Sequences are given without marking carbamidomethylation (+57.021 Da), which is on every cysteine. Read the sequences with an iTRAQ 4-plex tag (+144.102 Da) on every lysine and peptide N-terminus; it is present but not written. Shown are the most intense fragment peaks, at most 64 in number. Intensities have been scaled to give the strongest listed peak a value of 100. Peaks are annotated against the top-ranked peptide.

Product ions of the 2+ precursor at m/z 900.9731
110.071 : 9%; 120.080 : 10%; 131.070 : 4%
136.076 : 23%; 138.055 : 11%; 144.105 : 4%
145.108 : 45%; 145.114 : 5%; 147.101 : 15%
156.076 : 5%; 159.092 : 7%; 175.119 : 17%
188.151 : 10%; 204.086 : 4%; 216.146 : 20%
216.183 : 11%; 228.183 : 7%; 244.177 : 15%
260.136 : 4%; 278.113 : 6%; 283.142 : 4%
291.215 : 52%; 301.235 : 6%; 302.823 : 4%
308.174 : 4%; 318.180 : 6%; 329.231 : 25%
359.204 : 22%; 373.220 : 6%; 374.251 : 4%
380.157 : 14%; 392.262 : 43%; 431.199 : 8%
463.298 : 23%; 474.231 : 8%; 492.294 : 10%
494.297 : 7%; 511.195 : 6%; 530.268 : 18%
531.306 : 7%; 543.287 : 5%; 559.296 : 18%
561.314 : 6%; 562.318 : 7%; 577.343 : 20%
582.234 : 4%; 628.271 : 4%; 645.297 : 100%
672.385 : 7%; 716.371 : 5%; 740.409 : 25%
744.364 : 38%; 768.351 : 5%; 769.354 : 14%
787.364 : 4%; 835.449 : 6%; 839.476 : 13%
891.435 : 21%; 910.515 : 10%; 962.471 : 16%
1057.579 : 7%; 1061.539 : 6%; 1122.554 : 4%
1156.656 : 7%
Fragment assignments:
120.080: Imm-F
136.076: Imm-Y
145.108: intact tag
216.183: a1
244.177: b1
278.113: internal YN
291.215: y1
318.180: internal VFA
359.204: b2
374.251: y2-H2O
392.262: y2
463.298: y3
530.268: b4
577.343: y4
628.271: b5-NH3
645.297: b5
716.371: a6
740.409: y5
744.364: b6
839.476: y6
891.435: b7
910.515: y7
962.471: b8
1057.579: y8
1061.539: b9
1156.656: y9
Possible sequences:
- VDGNDVFAVYNATK (prob. 99%)
Modifications: only the fixed ones | Theoretical neutral mass: 1799.9297 Da | Precursor mass error: +1.1 ppm | Intensity explained: 64% | Backbone bonds with an ion: 12 of 13 | Measured neutral mass: 1799.932 Da

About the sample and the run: Material from Mus musculus was analysed. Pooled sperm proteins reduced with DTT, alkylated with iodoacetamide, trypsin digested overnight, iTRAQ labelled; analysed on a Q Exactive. Conditions of this sample: material: sperm; itraq mix: Cmtm4 knockout and wild type. For digestion, trypsin was used. The data come from Q Exactive.